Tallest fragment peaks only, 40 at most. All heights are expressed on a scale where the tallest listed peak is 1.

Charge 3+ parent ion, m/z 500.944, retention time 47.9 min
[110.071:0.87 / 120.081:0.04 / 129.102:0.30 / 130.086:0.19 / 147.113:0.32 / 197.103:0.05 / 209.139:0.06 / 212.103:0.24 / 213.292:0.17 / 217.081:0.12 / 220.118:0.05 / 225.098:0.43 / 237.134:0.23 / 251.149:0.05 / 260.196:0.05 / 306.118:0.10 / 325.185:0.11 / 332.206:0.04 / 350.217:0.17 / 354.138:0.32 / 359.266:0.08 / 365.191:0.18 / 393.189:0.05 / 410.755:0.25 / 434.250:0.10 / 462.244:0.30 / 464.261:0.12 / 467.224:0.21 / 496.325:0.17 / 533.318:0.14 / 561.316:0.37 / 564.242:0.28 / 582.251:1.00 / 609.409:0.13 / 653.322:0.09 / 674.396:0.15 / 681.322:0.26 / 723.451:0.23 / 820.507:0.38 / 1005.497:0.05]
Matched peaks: 147.113 is y1, 260.196 is y2, 359.266 is y3, 496.325 is y4, 609.409 is y5, 723.451 is y6, 820.507 is y7, 410.755 is y7²⁺, 225.098 is b2, 354.138 is b3, 467.224 is b4, 582.251 is b5, 681.322 is b6, 1005.497 is b9, 129.102 is y1-H2O, 130.086 is y1-NH3, 564.242 is b5-H2O, 197.103 is a2, 653.322 is a6, 209.139 is HV-CO internal, 212.103 is PN internal, 217.081 is SE internal, 237.134 is HV internal, 251.149 is LH internal, 325.185 is PNL internal, 350.217 is LHV internal, 365.191 is NLH internal, 462.244 is PNLH internal, 464.261 is NLHV internal, 561.316 is PNLHV internal, 674.396 is PNLHVI internal, 110.071 is imm(H)
Likeliest peptide: HSEIDVPNLHVIK - 0.99
Mods: none
Formula: C67H109N19O20
Monoisotopic mass: 1499.8096 Da
Matched intensity: 92%
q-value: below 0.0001
Source protein: Plectin/eS10 N-terminal domain-containing protein (DPMN_001113, A0A9D4MJB4)
Species: Dreissena polymorpha
Observed mass: 1499.810 Da

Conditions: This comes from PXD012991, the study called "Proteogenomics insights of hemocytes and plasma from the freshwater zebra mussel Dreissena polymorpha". The sample was sourced from Dreissena polymorpha. Protease: trypsin. Source instrument: Q Exactive.